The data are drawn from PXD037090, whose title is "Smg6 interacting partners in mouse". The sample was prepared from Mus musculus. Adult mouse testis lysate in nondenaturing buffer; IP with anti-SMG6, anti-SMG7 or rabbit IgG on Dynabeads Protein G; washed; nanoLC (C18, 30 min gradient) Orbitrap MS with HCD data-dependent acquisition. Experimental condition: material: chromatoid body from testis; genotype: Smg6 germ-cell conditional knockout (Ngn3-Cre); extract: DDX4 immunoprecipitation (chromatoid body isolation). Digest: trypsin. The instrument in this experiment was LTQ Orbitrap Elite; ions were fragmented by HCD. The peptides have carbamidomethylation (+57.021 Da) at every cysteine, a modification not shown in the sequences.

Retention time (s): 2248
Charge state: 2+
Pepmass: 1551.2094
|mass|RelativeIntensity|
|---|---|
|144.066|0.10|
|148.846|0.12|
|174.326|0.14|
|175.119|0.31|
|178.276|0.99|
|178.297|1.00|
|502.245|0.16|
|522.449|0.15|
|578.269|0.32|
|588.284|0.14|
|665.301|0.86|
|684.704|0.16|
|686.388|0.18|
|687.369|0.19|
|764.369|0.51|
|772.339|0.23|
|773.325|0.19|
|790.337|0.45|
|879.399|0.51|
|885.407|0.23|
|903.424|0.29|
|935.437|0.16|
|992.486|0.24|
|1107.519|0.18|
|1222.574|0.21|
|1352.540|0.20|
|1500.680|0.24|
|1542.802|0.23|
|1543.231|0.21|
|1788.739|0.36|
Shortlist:
  LMSANASDLPLSIECFMNDIDVSGTMNR - strong, 90%
Modifications: only the fixed ones
Elemental formula: C128H209N35O46S4
Calculated monoisotopic mass: 3100.3974 Da
Error: +2.2 ppm
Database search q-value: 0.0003
Protein match: Heat shock 70 kDa protein 4 (Hspa4, Q61316)
Residues: 276-303
Neutral mass: 3100.404 Da
Peak assignments: 175.119 = y(1) | 578.269 = y(5) | 588.284 = b(6) | 665.301 = y(6) | 764.369 = y(7) | 772.339 = b(8)-H2O | 773.325 = b(8)-NH3 | 790.337 = b(8) | 879.399 = y(8) | 885.407 = b(9)-H2O | 903.424 = b(9) | 992.486 = y(9) | 1107.519 = y(10) | 1788.739 = y(15)